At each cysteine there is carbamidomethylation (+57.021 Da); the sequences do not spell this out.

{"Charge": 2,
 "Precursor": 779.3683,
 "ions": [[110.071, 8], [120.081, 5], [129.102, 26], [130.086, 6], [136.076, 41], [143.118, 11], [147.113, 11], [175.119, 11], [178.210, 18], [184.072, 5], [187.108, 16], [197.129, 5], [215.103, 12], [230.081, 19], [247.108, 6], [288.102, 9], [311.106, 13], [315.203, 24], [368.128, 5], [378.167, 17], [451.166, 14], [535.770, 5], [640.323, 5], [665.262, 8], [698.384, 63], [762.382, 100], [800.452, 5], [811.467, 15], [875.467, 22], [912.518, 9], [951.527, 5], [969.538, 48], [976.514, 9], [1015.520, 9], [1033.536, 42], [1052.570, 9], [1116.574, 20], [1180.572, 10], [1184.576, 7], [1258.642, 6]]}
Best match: DVYM[+15.9949]GTIPLM[+15.9949]TER
Estimated probability: 0.99
PTMs: oxidation on M4 and oxidation on M10; Chemical formula: C66H108N16O23S2; Theoretical neutral mass: 1556.7215 Da; Precursor error: +0.4 ppm; Explained intensity: 69%; Backbone bonds with an ion: 7 of 12; Observed mass: 1556.722 Da; Residues whose order the peaks leave open: D1-V2, P8-E12
Ions assigned: imm(Y) 136.076, y1 175.119, a2 187.108, b2 215.103, internal YM[+15.9949] 311.106, internal YM[+15.9949]G 368.128, b3 378.167, b6-H2O 665.262, y6-CH4SO 698.384, y6 762.382, y7-CH4SO 811.467, y7 875.467, y8-CH4SO 912.518, y9-CH4SO 969.538, y8 976.514, y9-H2O 1015.520, y9 1033.536, y10-CH4SO 1116.574, y10 1180.572

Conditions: Sample species: Borreliella burgdorferi. Experimental condition: run type: fraction series; strain: B31-5A4; extract: total proteome, high pH reversed-phase fractionation; fraction: fraction 4.